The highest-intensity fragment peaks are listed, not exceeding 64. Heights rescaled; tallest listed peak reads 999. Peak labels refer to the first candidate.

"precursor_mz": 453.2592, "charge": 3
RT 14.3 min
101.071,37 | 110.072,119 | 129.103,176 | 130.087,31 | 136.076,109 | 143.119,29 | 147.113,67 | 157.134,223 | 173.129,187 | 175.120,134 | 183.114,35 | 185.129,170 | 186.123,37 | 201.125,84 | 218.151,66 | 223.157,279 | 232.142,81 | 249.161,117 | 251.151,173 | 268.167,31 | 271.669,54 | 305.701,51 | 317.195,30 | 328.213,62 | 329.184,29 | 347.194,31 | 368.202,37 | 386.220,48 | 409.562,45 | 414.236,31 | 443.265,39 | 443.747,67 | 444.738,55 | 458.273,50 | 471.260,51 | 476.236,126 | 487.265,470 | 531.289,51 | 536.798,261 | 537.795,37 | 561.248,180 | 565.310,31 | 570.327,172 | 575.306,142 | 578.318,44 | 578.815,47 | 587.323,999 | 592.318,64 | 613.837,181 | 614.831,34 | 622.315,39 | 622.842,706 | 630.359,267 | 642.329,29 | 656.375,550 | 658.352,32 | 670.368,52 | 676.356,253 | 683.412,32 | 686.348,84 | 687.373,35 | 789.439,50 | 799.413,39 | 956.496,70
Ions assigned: 175.12 (y(1)+) | 443.75 (y(8)++) | 487.27 (y(9)++) | 536.80 (y(10)++) | 587.32 (y(11)++) | 622.84 (y(12)++) | 185.13 (b(2)+) | 670.37 (y(6)-NH3+) | 956.50 (y(9)-NH3+) | 578.32 (y(11)-H2O++) | 578.82 (y(11)-NH3++) | 613.84 (y(12)-H2O++) | 268.17 (b(3)-H2O+) | 157.13 (a(2)+) | 173.13 (int TV-CO) | 183.11 (int TV-H2O) | 201.13 (int TV) | 101.07 (imm(Q))
Leading candidate: IATVSAQGELGRR [confident]
Modified residues: none
Chemical formula: C56H100N20O19
Theoretical neutral mass: 1356.7474 Da
Mass error: +6.2 ppm
Matched intensity: 48%
Backbone bonds with an ion: 6 of 12
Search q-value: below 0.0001
Probably co-isolated: VGKEGVITVEEAK, 3+, precursor 453.59. Ions: 147.11 (y(1)+) | 218.15 (y(2)+) | 347.19 (y(3)+) | 414.24 (b(4)+) | 471.26 (b(5)+) | 476.24 (y(4)+) | 570.33 (b(6)+) | 575.31 (y(5)+) | 676.36 (y(6)+) | 683.41 (b(7)+) | 789.44 (y(7)+)

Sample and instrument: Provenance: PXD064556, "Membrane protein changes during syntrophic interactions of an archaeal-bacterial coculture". Organisms in this study: Nitratidesulfovibrio vulgaris str. Hildenborough and Methanococcus maripaludis S2. Sample details: material: whole cells; medium: CCMA medium, anaerobic, 37 °C; time: stationary phase. The peptides result from digestion with trypsin. Fragment spectra were generated by HCD and measured on Orbitrap Exploris 480.